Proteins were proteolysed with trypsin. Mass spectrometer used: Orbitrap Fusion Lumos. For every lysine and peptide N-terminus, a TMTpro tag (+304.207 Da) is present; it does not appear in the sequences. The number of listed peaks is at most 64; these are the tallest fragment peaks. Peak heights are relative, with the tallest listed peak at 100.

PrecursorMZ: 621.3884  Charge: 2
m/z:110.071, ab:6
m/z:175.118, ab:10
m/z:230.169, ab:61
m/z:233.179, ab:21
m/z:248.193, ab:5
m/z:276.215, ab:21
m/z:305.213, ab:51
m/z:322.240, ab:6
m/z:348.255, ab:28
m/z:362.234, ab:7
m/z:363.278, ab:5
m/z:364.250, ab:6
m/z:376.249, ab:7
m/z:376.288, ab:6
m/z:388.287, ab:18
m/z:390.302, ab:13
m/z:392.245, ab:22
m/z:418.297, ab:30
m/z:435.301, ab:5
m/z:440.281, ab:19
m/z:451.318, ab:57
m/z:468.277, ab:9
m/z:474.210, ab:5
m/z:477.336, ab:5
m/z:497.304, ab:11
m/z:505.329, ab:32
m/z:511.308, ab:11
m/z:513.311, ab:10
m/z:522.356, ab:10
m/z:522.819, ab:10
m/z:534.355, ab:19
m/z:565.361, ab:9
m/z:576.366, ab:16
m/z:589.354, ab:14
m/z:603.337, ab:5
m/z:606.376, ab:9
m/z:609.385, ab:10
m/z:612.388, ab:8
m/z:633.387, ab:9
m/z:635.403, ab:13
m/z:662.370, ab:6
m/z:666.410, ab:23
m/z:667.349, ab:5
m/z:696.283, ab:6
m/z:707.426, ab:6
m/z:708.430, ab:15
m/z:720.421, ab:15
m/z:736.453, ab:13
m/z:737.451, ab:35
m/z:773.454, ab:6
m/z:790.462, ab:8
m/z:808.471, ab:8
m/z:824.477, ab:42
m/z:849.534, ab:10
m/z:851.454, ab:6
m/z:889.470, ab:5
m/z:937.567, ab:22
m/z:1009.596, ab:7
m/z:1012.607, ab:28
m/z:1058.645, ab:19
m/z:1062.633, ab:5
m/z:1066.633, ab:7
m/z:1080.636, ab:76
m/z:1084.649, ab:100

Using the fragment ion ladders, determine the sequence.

The precursor ion (m/z 621.3884, charge 2+) has a neutral mass of 1240.762 Da.

Starting from water plus a proton (19.018), the y series reads from the C-terminus:
y1 451.318: +432.300 = K(+304.21)
y2 522.356: +71.038 = A
y3 609.385: +87.029 = S
y4 666.410: +57.025 = G
y5 737.451: +71.041 = A
y6 824.477: +87.026 = S
From the last y ion to the intact peptide (MH+): 417.29 = L/I with the terminal +304.21

Here is the b series, read from the N-terminus and starting from a proton (1.007):
b1 418.297: +417.290 = L/I with the terminal +304.21
b2 505.329: +87.032 = S
b3 576.366: +71.037 = A
b4 633.387: +57.021 = G
b5 720.421: +87.034 = S
From the final b ion to the full peptide (MH+, water subtracted): 503.34 = a gap consistent with A + K(+304.21)

Sequence matched: LSAGSAK (theoretical mass 1240.764 Da). The mass differences alone cannot distinguish L from I.

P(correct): 99%
Labelled peaks: 451.318 is y_1; 522.356 is y_2; 609.385 is y_3; 666.410 is y_4; 737.451 is y_5; 824.477 is y_6; 418.297 is b_1; 505.329 is b_2; 576.366 is b_3; 633.387 is b_4; 720.421 is b_5; 390.302 is a_1; 477.336 is a_2; 612.388 is precursor-H2O++; 305.213 is intact tag